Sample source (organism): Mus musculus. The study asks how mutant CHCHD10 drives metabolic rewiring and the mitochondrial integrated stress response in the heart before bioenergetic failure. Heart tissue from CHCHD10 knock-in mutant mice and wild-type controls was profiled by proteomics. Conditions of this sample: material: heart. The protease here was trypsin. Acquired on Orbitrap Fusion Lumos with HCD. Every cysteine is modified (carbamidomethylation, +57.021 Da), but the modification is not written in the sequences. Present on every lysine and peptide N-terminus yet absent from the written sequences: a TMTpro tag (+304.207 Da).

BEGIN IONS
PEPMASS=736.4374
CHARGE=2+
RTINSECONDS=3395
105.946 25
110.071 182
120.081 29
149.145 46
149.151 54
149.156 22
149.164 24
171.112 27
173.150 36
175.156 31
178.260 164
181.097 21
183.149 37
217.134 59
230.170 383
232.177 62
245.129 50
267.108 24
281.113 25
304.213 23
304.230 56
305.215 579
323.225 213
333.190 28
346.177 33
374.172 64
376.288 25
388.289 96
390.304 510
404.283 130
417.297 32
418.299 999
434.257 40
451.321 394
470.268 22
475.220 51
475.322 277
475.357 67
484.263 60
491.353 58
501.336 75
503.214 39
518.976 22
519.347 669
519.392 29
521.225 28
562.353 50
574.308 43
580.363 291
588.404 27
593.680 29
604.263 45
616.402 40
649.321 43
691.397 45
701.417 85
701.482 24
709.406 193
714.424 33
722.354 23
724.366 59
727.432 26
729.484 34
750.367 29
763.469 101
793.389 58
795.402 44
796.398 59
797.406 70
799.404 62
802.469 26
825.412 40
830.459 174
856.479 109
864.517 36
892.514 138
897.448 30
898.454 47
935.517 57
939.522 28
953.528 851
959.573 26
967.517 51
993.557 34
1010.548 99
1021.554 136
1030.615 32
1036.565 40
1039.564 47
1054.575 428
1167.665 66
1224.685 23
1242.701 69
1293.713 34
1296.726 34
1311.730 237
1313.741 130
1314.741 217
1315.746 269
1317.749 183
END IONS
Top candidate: ITPFEEK
Confidence: very high
Mods: only the fixed ones
Mass error: +1.6 ppm
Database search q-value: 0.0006
Matched peaks: 120.081 (Imm-F), 217.134 (internal-PF-CO), 245.129 (internal-PF), 305.215 (whole tag), 346.177 (internal-TPF), 374.172 (internal-PFE), 390.304 (a1), 418.299 (b1), 451.321 (y1), 475.220 (internal-TPFE), 491.353 (a2), 501.336 (b2-H2O), 503.214 (internal-PFEE), 519.347 (b2), 562.353 (y2-H2O), 580.363 (y2), 588.404 (a3), 616.402 (b3), 691.397 (y3-H2O), 709.406 (y3), 727.432 (precursor-H2O++), 763.469 (b4), 856.479 (y4), 864.517 (a5), 892.514 (b5), 935.517 (y5-H2O), 953.528 (y5), 993.557 (a6), 1021.554 (b6), 1036.565 (y6-H2O), 1054.575 (y6)